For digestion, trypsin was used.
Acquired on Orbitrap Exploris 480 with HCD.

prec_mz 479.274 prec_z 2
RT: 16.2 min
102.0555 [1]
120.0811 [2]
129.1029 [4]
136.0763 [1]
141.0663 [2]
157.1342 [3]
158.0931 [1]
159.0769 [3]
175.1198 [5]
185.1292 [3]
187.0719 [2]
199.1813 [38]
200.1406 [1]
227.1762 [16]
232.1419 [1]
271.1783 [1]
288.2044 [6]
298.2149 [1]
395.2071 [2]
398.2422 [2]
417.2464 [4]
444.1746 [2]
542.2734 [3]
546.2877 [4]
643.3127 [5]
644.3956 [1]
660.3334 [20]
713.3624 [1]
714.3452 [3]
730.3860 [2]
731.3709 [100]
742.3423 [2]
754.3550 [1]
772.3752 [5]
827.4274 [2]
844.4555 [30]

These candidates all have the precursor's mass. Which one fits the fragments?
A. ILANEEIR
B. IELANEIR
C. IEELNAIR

Best fit: A
Ion types: b and y; matched: 9 for A, 4 for B and 3 for C.

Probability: 99%
Peak identities: 102.0555 (immonium E), 157.1342 (LA-28 internal), 158.0931 (y(1)-17), 175.1198 (y(1)), 185.1292 (LA internal), 199.1813 (a(2)), 227.1762 (b(2)), 271.1783 (y(2)-17), 288.2044 (y(2)), 298.2149 (b(3)), 417.2464 (y(3)), 444.1746 (ANEE internal), 546.2877 (y(4)), 643.3127 (y(5)-17), 660.3334 (y(5)), 713.3624 (y(6)-18), 714.3452 (y(6)-17), 731.3709 (y(6)), 827.4274 (y(7)-17), 844.4555 (y(7))